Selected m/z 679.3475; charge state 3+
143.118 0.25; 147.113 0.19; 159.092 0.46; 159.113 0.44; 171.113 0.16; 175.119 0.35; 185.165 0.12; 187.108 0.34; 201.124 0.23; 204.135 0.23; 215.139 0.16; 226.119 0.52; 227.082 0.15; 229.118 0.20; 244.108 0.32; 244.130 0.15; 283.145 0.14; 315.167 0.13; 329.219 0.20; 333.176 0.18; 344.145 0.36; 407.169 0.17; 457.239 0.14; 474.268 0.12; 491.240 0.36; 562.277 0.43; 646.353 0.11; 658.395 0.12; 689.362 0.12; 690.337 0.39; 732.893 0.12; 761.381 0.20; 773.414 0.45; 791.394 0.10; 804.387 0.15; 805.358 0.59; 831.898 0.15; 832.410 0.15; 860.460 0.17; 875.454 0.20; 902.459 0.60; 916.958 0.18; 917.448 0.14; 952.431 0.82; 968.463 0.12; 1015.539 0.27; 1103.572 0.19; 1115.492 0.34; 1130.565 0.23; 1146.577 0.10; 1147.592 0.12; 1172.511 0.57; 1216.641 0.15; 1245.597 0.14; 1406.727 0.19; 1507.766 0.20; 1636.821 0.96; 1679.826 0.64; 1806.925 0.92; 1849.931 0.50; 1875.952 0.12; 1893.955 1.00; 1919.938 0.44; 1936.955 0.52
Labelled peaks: 147.113 [y1 +K], 204.135 [y2 +G], 333.176 [y3 +E], 646.353 [y6 +NAK], 761.381 [y7 +D], 1146.577 [y10 +DK(carb)V], 1406.727 [y12 +FI], 1507.766 [y13 +T], 1679.826 [y15 +GD], 1849.931 [y17 +GL], 1936.955 [y18 +S], 187.108 [b2 +VS], 244.130 [b3 +G], 916.958 [b17²⁺], 315.167 [y3-H2O], 831.898 [y15-NH3²⁺], 1919.938 [y18-NH3], 226.119 [b3-H2O], 159.113 [a2]
Best match: VSGLGDTFIDK(carb)VDNAKEGK
P(correct): 40%
Next best: VSGLGDTFIDKVDNAK(carb)EGK - 5%
The doubt is over which residue is modified.
Measured neutral mass: 2035.021 Da

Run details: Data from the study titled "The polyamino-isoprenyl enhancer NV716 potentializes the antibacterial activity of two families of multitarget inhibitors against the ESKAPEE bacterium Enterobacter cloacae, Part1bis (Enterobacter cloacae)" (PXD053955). Sample origin: Enterobacter cloacae. Sample conditions: strain: ATCC 23355; material: cell lysate; extract: streptavidin enrichment of click-labelled proteins. enzyme=trypsin. Acquired on Q Exactive Plus. Fragment m/z values are singly charged equivalents where a charge could be assigned, and as recorded otherwise.